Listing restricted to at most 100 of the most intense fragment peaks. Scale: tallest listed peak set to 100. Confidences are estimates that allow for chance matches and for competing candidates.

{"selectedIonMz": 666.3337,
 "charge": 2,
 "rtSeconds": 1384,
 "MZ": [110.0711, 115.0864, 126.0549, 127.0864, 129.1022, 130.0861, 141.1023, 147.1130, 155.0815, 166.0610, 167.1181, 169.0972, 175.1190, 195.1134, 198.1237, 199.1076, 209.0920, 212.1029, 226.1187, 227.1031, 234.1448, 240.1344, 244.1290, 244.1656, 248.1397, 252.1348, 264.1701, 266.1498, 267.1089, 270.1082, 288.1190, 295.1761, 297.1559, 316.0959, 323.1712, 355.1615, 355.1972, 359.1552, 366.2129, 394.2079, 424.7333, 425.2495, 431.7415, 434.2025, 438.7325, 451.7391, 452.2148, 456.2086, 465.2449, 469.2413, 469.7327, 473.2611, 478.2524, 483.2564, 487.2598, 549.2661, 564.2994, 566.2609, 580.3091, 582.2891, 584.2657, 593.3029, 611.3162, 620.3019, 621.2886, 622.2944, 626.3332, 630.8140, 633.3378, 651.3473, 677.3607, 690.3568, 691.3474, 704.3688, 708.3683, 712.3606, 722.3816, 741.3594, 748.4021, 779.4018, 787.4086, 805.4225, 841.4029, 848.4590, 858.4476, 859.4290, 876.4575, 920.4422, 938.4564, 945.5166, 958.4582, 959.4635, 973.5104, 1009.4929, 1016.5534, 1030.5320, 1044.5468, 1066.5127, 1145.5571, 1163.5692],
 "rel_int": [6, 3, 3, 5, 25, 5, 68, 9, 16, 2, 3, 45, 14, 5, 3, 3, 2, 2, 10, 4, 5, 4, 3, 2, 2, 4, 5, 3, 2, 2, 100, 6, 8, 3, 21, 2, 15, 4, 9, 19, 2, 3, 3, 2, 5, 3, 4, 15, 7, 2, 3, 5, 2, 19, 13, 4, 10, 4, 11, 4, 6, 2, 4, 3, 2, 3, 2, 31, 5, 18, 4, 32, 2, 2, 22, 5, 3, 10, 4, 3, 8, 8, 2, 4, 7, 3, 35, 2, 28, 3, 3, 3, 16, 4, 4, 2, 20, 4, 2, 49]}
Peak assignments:
127.0864: int. PG-CO
141.1023: a2
155.0815: int. PG
167.1181: int. PP-CO
169.0972: b2
195.1134: int. PP
198.1237: int. QP-CO
199.1076: int. PE-CO
209.0920: int. PE-H2O
226.1187: int. QP
227.1031: int. PE
248.1397: b3-H2O
252.1348: int. PPG
266.1498: b3
270.1082: y3-H2O
288.1190: y3
295.1761: a4
297.1559: int. QPA
323.1712: b4
355.1615: int. GAPE
355.1972: int. PEK
359.1552: y4
366.2129: a5
394.2079: b5
425.2495: int. KQPA
438.7325: b9++
452.2148: int. PGAPE
456.2086: y5
469.7327: y9++
478.2524: b10-H2O++
483.2564: int. PEKQ
487.2598: b10++
549.2661: int. PPGAPE
566.2609: y6-H2O
580.3091: int. PEKQP
582.2891: y12++
584.2657: y6
620.3019: b7
630.8140: y13++
651.3473: int. PEKQPA
712.3606: y7
748.4021: b8
841.4029: y8
848.4590: a9
858.4476: b9-H2O
859.4290: b9-NH3
876.4575: b9
920.4422: y9-H2O
938.4564: y9
945.5166: a10
973.5104: b10
1009.4929: y10
1016.5534: a11
1044.5468: b11
1066.5127: y11
1145.5571: y12-H2O
1163.5692: y12
Suggested sequence: APPGAPEKQPAPGD
Probability correct: 99%
Chemical formula: C58H90N16O20; Calculated monoisotopic mass: 1330.6517 Da; Precursor error: +0.8 ppm; Explained intensity: 74%; Source protein: Synaptophysin (SYP, P08247); Residues: 235-248; Taxon: Homo sapiens; Order not fixed by the main ion series: P12-D14

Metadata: Organism(s): Homo sapiens. Recorded for this sample: clinical group: histologically normal; time: adult; material: frontal cortex; extract: basic reversed-phase peptide fractionation; method: basic reversed-phase fractionation, LTQ Orbitrap Elite; fraction: 03. Fragmentation was carried out by HCD.